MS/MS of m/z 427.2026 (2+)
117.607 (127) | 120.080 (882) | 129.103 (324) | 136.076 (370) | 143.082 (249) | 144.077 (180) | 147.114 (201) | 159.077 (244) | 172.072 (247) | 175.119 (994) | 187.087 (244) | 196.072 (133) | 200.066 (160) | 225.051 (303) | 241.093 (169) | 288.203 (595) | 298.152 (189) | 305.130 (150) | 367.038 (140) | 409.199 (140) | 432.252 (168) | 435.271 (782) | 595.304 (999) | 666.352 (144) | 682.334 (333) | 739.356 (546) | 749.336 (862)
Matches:
#1 NGSC[+57.0215]FLR - 99%
Mods: carbamidomethylation on C4; Monoisotopic mass: 852.3912 Da; Precursor mass error: -0.7 ppm; Bonds covered: 6 of 6; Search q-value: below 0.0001; Precursor neutral mass: 852.391 Da; Residues the ladder does not order: none
Annotation:
595.304  y4
175.119  y1
120.080  immonium F
435.271  y3
288.203  y2
739.356  y6
682.334  y5
172.072  b2
298.152  y4(2+)
144.077  a2
241.093  b3-18

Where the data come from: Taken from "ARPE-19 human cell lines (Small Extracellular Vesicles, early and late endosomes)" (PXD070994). The analysed material came from Homo sapiens. The proteins had been digested by trypsin. Spectra were acquired on Q Exactive HF.